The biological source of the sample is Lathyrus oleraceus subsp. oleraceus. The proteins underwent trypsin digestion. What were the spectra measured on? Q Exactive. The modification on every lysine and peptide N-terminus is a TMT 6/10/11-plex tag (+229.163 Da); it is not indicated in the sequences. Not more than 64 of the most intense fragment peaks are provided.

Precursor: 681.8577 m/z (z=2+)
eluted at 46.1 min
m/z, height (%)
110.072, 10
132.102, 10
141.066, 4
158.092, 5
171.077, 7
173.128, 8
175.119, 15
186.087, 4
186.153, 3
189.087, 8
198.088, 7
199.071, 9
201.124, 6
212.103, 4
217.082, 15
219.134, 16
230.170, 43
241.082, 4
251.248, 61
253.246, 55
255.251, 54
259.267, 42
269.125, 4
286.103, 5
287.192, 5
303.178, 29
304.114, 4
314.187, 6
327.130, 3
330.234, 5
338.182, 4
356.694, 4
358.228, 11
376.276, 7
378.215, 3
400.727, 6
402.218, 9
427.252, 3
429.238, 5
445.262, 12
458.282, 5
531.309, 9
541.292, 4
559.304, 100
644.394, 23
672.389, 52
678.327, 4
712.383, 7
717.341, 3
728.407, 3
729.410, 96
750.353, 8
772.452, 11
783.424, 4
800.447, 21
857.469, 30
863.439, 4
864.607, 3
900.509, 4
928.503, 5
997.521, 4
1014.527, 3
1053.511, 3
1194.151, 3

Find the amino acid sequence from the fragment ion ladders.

The 2+ precursor at m/z 681.8577 corresponds to a neutral mass of 1361.701 Da.

b ladder, starting at 1.007 for a proton, read from the N-terminus:
b1 287.192: +286.185 = G with the terminal +229.16
b2 358.228: +71.036 = A
b3 445.262: +87.034 = S
b4 559.304: +114.042 = N
b5 672.389: +113.085 = L/I
b6 729.410: +57.021 = G
b7 800.447: +71.037 = A
b8 857.469: +57.022 = G
b9 928.503: +71.034 = A
The gap from the last b ion to the whole peptide (MH+, less water) is 416.19, which corresponds to an unread stretch

Result: GASNLGAGA[416.19 Da], incomplete where a mass is shown. Mass does not tell L from I, so L stands for either.

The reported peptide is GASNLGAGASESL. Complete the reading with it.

416.19 = SESL (calculated 416.191)
Total: 1361.699 Da calculated, 1361.701 Da from the precursor.

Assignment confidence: 99%
What each peak is: y1 +L at 132.10, y2 +S at 219.13, b1 +G at 287.19, b2 +A at 358.23, b3 +S at 445.26, b4 +N at 559.30, b5 +L at 672.39, b6 +G at 729.41, b7 +A at 800.45, b8 +G at 857.47, b9 +A at 928.50, y2-H2O at 201.12, b3-H2O at 427.25, b4-H2O at 541.29, b6-NH3 at 712.38, b7-NH3 at 783.42, b10-H2O at 997.52, a2 at 330.23, a4 at 531.31, a5 at 644.39, a7 at 772.45, a9 at 900.51, internal-GAG at 186.09, internal-SE-CO at 189.09, internal-SE-H2O at 199.07, internal-SE at 217.08, internal-SES-H2O at 286.10, internal-SES at 304.11, tag ion at 230.17